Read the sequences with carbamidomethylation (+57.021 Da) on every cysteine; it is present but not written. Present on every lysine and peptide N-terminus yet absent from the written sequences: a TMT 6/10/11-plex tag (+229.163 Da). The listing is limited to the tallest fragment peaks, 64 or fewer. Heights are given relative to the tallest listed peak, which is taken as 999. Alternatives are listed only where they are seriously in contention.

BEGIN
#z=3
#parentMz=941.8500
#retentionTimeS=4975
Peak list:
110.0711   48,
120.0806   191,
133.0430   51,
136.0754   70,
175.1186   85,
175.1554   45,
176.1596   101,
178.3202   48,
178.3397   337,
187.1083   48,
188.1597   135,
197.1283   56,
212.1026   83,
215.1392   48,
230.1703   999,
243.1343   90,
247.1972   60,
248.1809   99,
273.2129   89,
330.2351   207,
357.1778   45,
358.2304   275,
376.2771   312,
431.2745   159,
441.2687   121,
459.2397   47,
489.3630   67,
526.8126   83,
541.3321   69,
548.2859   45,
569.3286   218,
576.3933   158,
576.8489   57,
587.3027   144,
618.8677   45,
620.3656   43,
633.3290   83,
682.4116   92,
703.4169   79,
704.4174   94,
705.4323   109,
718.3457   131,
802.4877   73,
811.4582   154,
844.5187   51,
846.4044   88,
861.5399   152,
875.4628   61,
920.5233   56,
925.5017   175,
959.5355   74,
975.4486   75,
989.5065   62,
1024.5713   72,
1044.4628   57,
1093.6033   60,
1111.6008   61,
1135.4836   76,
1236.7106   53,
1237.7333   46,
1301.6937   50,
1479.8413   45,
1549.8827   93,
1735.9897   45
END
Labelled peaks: imm(F) 120.08, intact tag 230.17, a1+ 330.24, int(LEN) 357.18, b1+ 358.23, y1+ 376.28, y5++ 431.27, b2-CH4SO+ 441.27, y2+ 489.36, b3-CH4SO+ 569.33, y3+ 576.39, y8++ 618.87, b3+ 633.33, b4-CH4SO+ 682.41, y4+ 705.43, b5-CH4SO+ 811.46, y5-NH3+ 844.52, y5+ 861.54, b5+ 875.46, precursor-CH4SO+++ 920.52, b6-CH4SO+ 925.50, y6-NH3+ 959.54, b6+ 989.51, b7-CH4SO+ 1024.57, b8-CH4SO+ 1111.60, y8+ 1236.71, y11+ 1549.88, y13+ 1735.99
First choice: QM[Oxidation]QLENVSVALEFLDRESIK, probability 0.99
Mods: oxidation on M2; Calculated mass: 2822.5254 Da; Precursor error: +1.0 ppm; Share of listed intensity explained: 59%; Precursor neutral mass: 2822.528 Da

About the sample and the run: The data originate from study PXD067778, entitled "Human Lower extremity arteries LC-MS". Source organism: Homo sapiens. Sample conditions: material: lower extremity artery. Proteins were cut into peptides with trypsin. The peptide ions were fragmented by HCD; the mass spectrometer was TripleTOF 5600.